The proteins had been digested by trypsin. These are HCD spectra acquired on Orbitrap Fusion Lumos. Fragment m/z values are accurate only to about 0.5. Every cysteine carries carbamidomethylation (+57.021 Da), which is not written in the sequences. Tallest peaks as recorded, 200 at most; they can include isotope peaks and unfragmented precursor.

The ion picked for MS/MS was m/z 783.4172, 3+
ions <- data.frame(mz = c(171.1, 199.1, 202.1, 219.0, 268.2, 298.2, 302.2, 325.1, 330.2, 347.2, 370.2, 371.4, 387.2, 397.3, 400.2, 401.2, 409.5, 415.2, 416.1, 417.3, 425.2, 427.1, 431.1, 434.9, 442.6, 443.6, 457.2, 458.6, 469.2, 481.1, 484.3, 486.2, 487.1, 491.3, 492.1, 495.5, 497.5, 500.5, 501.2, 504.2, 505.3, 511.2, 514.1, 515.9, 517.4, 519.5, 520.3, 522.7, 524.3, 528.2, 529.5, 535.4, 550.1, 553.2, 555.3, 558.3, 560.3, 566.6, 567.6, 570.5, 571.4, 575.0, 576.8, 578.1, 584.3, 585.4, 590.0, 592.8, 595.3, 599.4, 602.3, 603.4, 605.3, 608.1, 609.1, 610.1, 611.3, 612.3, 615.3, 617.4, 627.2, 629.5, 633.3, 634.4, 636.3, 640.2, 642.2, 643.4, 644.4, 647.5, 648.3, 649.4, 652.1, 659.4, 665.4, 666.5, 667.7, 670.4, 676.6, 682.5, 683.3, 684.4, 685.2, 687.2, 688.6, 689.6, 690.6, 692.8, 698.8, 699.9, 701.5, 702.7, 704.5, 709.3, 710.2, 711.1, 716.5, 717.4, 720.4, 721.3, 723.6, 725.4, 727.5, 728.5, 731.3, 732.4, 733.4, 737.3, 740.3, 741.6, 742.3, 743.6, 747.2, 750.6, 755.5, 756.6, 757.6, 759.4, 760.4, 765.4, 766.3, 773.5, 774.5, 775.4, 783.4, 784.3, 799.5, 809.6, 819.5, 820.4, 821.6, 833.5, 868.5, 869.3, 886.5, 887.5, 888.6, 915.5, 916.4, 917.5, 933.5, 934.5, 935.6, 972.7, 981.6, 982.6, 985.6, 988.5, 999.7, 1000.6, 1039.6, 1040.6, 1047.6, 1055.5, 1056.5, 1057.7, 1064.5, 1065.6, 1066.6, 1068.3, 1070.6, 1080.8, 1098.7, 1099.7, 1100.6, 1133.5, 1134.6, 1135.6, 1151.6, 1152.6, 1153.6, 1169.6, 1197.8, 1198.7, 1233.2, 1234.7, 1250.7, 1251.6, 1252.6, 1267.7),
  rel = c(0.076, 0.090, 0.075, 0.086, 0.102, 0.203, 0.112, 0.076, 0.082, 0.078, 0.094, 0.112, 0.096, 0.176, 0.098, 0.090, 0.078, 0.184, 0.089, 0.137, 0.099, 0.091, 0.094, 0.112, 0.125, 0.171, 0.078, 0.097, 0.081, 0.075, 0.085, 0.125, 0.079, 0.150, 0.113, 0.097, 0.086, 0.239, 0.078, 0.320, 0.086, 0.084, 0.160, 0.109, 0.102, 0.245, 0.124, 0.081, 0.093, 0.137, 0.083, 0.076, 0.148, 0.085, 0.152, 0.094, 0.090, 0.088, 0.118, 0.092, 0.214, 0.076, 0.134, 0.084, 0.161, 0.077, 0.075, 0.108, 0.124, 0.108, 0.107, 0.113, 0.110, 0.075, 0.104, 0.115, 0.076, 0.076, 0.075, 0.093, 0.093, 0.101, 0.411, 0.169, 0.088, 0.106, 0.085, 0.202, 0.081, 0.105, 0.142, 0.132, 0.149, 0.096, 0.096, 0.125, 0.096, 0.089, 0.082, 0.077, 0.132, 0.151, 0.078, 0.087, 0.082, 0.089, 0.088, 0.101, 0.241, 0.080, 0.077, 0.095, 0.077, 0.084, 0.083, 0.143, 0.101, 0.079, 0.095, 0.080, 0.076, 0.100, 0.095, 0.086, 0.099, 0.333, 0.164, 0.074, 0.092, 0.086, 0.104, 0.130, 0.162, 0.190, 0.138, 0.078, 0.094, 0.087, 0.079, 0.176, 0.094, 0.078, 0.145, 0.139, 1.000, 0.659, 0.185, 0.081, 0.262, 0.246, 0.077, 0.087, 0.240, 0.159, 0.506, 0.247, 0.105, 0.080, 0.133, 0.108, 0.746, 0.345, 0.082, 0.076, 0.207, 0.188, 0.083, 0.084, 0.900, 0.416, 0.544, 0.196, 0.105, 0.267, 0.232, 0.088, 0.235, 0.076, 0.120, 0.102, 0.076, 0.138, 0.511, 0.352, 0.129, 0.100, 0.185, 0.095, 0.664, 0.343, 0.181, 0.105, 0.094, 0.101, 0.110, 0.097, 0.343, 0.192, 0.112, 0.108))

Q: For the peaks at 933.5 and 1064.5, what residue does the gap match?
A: A residue mass of 131.0, that of methionine (M), matches the observed gap of 131.0.

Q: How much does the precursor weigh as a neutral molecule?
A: With 1.00728 as the proton mass, (m/z − 1.00728) × 3 = 2347.230 Da.

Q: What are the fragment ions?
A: 417.3 y4, 504.2 y5, 633.3 y6, 732.4 y7, 819.5 y8, 933.5 y9, 1064.5 y10, 1151.6 y11, 1250.7 y12, 571.4 b5, 799.5 b7, 886.5 b8, 999.7 b9, 1098.7 b10, 1197.8 b11, 599.4 b11 2+, 765.4 b14 2+, 868.5 b8-H2O, 505.3 y5 isotope, 634.4 y6 isotope, 733.4 y7 isotope, 869.3 b8-H2O isotope, 887.5 b8 isotope, 934.5 y9 isotope, 1000.6 b9 isotope, 1065.6 y10 isotope, 1099.7 b10 isotope, 1152.6 y11 isotope, 1251.6 y12 isotope

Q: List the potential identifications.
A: KIESILDSIVVSMNSVESQAAK - near certain

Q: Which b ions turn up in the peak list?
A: b5, b7, b8, b9, b10, b11 and b14.

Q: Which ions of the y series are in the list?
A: y4, y5, y6, y7, y8, y9, y10, y11 and y12.